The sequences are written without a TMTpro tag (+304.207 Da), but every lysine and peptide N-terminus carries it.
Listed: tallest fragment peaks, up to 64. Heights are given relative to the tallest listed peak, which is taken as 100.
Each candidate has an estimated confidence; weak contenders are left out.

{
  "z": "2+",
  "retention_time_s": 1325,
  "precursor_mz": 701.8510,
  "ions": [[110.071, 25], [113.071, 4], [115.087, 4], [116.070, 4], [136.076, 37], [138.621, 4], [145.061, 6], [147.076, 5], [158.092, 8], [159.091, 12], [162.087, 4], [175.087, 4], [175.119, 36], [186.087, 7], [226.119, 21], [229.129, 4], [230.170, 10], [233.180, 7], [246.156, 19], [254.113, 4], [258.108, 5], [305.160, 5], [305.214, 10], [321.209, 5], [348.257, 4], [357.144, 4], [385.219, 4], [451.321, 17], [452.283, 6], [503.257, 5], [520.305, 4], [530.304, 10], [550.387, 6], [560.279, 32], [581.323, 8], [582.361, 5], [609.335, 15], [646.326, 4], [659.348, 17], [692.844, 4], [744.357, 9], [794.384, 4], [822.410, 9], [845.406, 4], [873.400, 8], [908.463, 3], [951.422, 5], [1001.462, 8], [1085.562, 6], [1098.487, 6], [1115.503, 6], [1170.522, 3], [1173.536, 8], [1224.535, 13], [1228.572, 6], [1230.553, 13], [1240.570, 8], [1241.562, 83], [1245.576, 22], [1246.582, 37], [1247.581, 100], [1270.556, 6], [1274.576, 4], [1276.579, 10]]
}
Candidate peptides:
#1 FEM(diox)EQNLR 0.90
Modifications: dioxidation on M3
Chemical formula: C53[13C]7H96N14[15N]2O20S
Theoretical neutral mass: 1401.6883 Da
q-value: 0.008
Protein match: Keratin, type I cytoskeletal 9 (KRT9, P35527)
Position in protein: 243-250
Precursor neutral mass: 1401.687 Da
Residues whose order the peaks leave open: none
Marked peaks: 158.092 (y1-NH3), 175.119 (y1), 305.214 (intact tag), 385.219 (y3-NH3), 452.283 (b1), 530.304 (y4), 581.323 (b2), 659.348 (y5), 692.844 (precursor-H2O++), 744.357 (b3), 845.406 (a4), 873.400 (b4), 951.422 (y7), 1001.462 (b5), 1115.503 (b6)

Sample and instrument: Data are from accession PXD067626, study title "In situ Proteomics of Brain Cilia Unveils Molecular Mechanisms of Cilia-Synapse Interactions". The biological material was derived from Mus musculus. Streptavidin bead enrichment of biotinylated proteins, on-bead trypsin digestion, TMTpro labelling, pooling, high-pH reversed-phase fractionation (6 or 12 fractions); nanoLC on Accucore C18 with FAIMS on Orbitrap Exploris 480 or Ascend, HCD MS2. The sample: extract: streptavidin-enriched biotinylated proteins; fraction: fraction 3. The proteins were cleaved with trypsin. Spectra were acquired by HCD fragmentation.